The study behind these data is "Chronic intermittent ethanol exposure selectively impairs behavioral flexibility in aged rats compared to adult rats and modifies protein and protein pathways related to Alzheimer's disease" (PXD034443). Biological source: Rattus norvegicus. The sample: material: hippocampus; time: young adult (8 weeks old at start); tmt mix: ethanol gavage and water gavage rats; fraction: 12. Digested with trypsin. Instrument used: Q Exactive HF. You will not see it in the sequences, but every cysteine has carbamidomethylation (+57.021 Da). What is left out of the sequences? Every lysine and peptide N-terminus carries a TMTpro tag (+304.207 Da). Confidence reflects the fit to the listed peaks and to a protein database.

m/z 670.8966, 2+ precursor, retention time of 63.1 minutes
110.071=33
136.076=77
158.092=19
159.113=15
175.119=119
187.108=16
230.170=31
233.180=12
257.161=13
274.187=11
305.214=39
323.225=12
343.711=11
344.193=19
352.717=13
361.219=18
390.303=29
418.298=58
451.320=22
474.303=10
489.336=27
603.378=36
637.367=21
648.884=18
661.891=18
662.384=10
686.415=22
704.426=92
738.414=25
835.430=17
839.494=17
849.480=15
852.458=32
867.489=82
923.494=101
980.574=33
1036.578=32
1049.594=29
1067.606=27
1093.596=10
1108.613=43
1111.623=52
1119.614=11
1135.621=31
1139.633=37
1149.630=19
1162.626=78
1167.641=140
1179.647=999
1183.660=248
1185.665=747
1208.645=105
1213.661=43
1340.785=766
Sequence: LANTYISVR 99%
Mods: only the fixed ones
Chemical formula: C54[13C]7H102N14[15N]2O17
Cleavages seen: 8 of 8
Organism: Rattus norvegicus
Measured neutral mass: 1339.779 Da
Termini: one end was not made by the enzyme
Order not fixed by the main ion series: none
Fragment assignments: immonium Y at 136.076, y1-17 at 158.092, y1 at 175.119, y2-17 at 257.161, y2 at 274.187, intact tag at 305.214, y3-17 at 344.193, y3 at 361.219, a1 at 390.303, b1 at 418.298, y4 at 474.303, b2 at 489.336, b3 at 603.378, y5 at 637.367, precursor-18(2+) at 661.891, precursor-17(2+) at 662.384, b4-18 at 686.415, b4 at 704.426, y6 at 738.414, y7-17 at 835.430, a5 at 839.494, b5-18 at 849.480, y7 at 852.458, b5 at 867.489, y8 at 923.494, b6 at 980.574, b7-18 at 1049.594, b7 at 1067.606, precursor at 1340.785